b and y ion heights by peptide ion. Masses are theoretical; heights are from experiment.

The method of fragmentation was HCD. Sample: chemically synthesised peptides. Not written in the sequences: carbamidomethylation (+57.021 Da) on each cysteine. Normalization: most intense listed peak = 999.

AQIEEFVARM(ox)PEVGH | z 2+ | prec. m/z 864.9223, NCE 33
156.077 819 y1
200.103 999 b2
213.098 809 y2
312.167 250 y3
313.187 190 b3
442.230 80 b4
538.262 220 y5
571.272 70 b5
579.790 20 y10²⁺
644.311 40 y11²⁺
685.297 40 y6
708.832 40 y12²⁺
709.343 40 b12²⁺
718.341 60 b6
765.375 80 y13²⁺
817.409 30 b7
841.398 80 y7
912.436 170 y8
1011.504 100 y9
1044.547 150 b9
1158.572 70 y10
1191.583 70 b10
1287.615 80 y11
1288.635 40 b11
1416.658 100 y12
1417.678 130 b12
1516.746 80 b13
1529.742 70 y13
1573.768 80 b14

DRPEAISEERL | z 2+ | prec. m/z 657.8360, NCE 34
132.102 14 y1
272.135 261 b2
288.203 116 y2
417.246 275 y3
498.231 72 b4
522.272 116 y9²⁺
569.268 43 b5
592.289 130 b10²⁺
600.323 999 y10²⁺
633.320 101 y5
682.352 72 b6
746.404 58 y6
769.384 43 b7
817.441 130 y7
898.427 188 b8
946.484 43 y8
1027.469 72 b9
1043.537 362 y9

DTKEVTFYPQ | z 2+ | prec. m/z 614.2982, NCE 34
147.076 170 y1
244.129 999 y2
345.177 10 b3
407.193 60 y3
474.219 50 b4
573.288 30 b5
674.336 20 b6
821.404 30 b7
984.467 20 b8

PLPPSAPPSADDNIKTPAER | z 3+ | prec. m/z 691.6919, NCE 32
175.119 104 y1
211.144 167 b2
308.197 21 b3
351.201 62 y6²⁺
464.764 62 y8²⁺
472.251 250 y4
522.278 125 y9²⁺
563.319 21 b6
573.299 291 y5
701.394 291 y6
707.352 167 y13²⁺
755.878 999 y14²⁺
791.397 125 y15²⁺
814.478 21 y7
834.913 104 y16²⁺
883.439 271 y17²⁺
928.521 42 y8
931.966 250 y18²⁺
1043.548 21 y9
1413.697 62 y13
1510.750 42 y14

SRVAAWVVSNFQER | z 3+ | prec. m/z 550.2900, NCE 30
175.119 90 y1
290.148 20 y4²⁺
304.162 60 y2
336.185 120 b6²⁺
347.169 10 y5²⁺
385.719 100 b7²⁺
390.685 20 y6²⁺
414.246 30 b4
432.220 130 y3
435.253 20 b8²⁺
440.220 30 y7²⁺
478.769 20 b9²⁺
485.283 210 b5
579.289 220 y4
609.325 20 b11²⁺
671.362 909 b6
693.331 320 y5
770.431 839 b7
780.363 999 y6
869.499 100 b8
879.432 509 y7
956.531 20 b9
978.500 40 y8
1070.574 10 b10